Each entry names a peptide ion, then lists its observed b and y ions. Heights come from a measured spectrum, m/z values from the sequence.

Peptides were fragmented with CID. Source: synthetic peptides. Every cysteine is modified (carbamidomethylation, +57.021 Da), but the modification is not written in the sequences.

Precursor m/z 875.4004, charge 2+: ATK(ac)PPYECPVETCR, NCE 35
{343.198, 2} "b3"
{436.197, 2} "y3"
{565.240, 2} "y4"
{704.305, 100} "y11++"
{761.361, 4} "y6"
{789.358, 18} "y12++"
{829.409, 4} "b7"
{921.392, 6} "y7"
{989.440, 3} "b8"
{1050.434, 2} "y8"
{1185.561, 1} "b10"
{1310.550, 3} "y10"
{1314.604, 2} "b11"
{1407.603, 32} "y11"

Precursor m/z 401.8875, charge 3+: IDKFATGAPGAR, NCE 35
{175.119, 15} "y1"
{200.619, 100} "y4++"
{229.118, 8} "b2"
{236.137, 4} "y5++"
{246.156, 3} "y2"
{264.648, 2} "y6++"
{303.178, 24} "y3"
{315.172, 6} "y7++"
{338.687, 7} "b6++"
{357.213, 3} "b3"
{367.198, 5} "b7++"
{451.243, 2} "b9++"
{471.267, 3} "y5"
{479.753, 3} "b10++"
{488.272, 16} "y10++"
{528.289, 11} "y6"
{545.786, 29} "y11++"
{575.319, 4} "b5"
{676.366, 10} "b6"
{733.388, 4} "b7"
{804.425, 24} "b8"

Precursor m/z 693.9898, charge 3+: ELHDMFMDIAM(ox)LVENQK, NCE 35
{243.134, 2} "b2"
{248.114, 1} "b4++"
{259.632, 1} "y4++"
{275.171, 8} "y2"
{313.634, 8} "b5++"
{365.708, 2} "y6++"
{380.193, 1} "b3"
{389.214, 58} "y3"
{439.226, 13} "y7++"
{452.688, 2} "b7++"
{474.745, 15} "y8++"
{495.220, 1} "b4"
{510.202, 10} "b8++"
{518.257, 100} "y4"
{531.287, 5} "y9++"
{566.744, 27} "b9++"
{588.800, 9} "y10++"
{602.262, 39} "b10++"
{617.325, 92} "y5"
{626.260, 3} "b5"
{654.320, 5} "y11++"
{675.780, 63} "b11++"
{727.855, 2} "y12++"
{730.409, 46} "y6"
{732.322, 89} "b12++"
{773.329, 16} "b6"
{781.856, 85} "b13++"
{846.378, 76} "b14++"
{850.888, 2} "y14++"
{877.445, 33} "y7"
{903.399, 28} "b15++"
{904.369, 15} "b7"
{919.418, 10} "y15++"
{948.482, 21} "y8"
{967.428, 41} "b16++"
{975.960, 3} "y16++"
{1019.396, 16} "b8"
{1061.566, 1} "y9"
{1132.480, 16} "b9"
{1176.593, 4} "y10"
{1203.517, 12} "b10"
{1350.553, 4} "b11"
{1463.637, 1} "b12"

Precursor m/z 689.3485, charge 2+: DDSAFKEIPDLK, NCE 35
{231.061, 3} "b2"
{260.197, 34} "y2"
{318.093, 3} "b3"
{375.224, 4} "y3"
{389.130, 5} "b4"
{421.753, 1} "y7++"
{472.277, 58} "y4"
{495.287, 5} "y8++"
{502.240, 2} "b9++"
{530.805, 8} "y9++"
{536.199, 12} "b5"
{559.754, 2} "b10++"
{574.322, 100} "y10++"
{585.361, 21} "y5"
{616.296, 2} "b11++"
{631.835, 27} "y11++"
{664.294, 4} "b6"
{714.403, 18} "y6"
{793.336, 17} "b7"
{842.498, 20} "y7"
{906.420, 57} "b8"
{989.567, 18} "y8"
{1003.473, 6} "b9"
{1060.604, 3} "y9"
{1118.500, 66} "b10"
{1147.636, 3} "y10"
{1231.584, 17} "b11"

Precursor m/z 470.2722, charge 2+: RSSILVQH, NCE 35
{156.077, 38} "y1"
{248.648, 14} "y4++"
{284.135, 6} "y2"
{328.708, 3} "b6++"
{383.204, 7} "y3"
{444.257, 6} "b4"
{496.288, 3} "y4"
{557.341, 27} "b5"
{656.409, 50} "b6"
{783.436, 1} "y7"
{784.468, 100} "b7"

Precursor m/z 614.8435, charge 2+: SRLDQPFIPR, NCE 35
{244.140, 4} "b2"
{272.172, 10} "y2"
{349.185, 2} "b6++"
{357.224, 2} "b3"
{385.256, 2} "y3"
{472.251, 100} "b4"
{527.788, 1} "b9++"
{532.324, 3} "y4"
{571.327, 10} "y9++"
{600.310, 10} "b5"
{629.377, 20} "y5"
{757.436, 71} "y6"
{844.431, 5} "b7"
{872.462, 6} "y7"
{957.515, 18} "b8"
{985.547, 11} "y8"
{1054.568, 2} "b9"

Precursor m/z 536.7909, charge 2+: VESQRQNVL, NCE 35
{229.118, 12} "b2"
{231.170, 6} "y2"
{316.150, 2} "b3"
{345.213, 2} "y3"
{421.709, 24} "b7++"
{422.735, 15} "y7++"
{444.209, 2} "b4"
{471.244, 100} "b8++"
{473.272, 2} "y4"
{487.257, 5} "y8++"
{600.310, 3} "b5"
{629.373, 5} "y5"
{728.369, 6} "b6"
{757.432, 3} "y6"
{842.411, 16} "b7"
{844.464, 29} "y7"
{941.480, 3} "b8"